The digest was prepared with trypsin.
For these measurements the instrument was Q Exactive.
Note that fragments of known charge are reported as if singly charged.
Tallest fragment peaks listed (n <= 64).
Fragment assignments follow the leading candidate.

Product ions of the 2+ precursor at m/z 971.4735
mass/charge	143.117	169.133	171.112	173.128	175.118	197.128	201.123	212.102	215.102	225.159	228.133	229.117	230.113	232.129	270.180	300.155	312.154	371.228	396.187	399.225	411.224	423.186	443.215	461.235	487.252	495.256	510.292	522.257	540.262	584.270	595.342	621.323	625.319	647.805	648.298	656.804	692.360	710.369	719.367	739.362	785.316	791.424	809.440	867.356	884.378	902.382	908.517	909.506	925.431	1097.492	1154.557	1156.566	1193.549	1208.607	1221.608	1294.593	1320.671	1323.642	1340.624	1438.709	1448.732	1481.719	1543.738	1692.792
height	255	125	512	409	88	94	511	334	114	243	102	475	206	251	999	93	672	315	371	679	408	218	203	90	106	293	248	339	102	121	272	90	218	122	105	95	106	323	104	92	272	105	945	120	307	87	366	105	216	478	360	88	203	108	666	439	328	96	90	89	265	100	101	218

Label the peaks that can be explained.
232.129 is y2 +VN; 461.235 is y4 +QT; 1543.738 is y15; 171.112 is b2 +GL; 270.180 is b3 +V; 399.225 is b4 +E; 595.342 is b6 +PV; 710.369 is b7 +D; 809.440 is b8 +V; 908.517 is b9 +V; 1208.607 is b12 +DNA; 1323.642 is b13 +D; 1481.719 is b15 +GT; 215.102 is y2-NH3; 902.382 is y9-NH3; 692.360 is b7-H2O; 791.424 is b8-H2O; 1692.792 is b17-H2O; 143.117 is a2; 371.228 is a4; 312.154 is internal PVD; 411.224 is internal PVDV; 510.292 is internal PVDVV; 625.319 is internal PVDVVD

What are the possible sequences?
* GLVEPVDVVDNADGTQTVN (0.99)

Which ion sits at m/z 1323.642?
Ion b13 is the peak at m/z 1323.642: the first 13 residues (GLVEPVDVVDNAD), charge 1+.

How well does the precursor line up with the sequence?
Compared with the calculated m/z (971.4736), the error amounts to -0.1 ppm.

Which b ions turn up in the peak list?
b2, b3, b4, b6, b7, b8, b9, b12, b13 and b15.

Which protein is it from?
Filamin-A (FLNA, P21333), residues 1492 to 1510.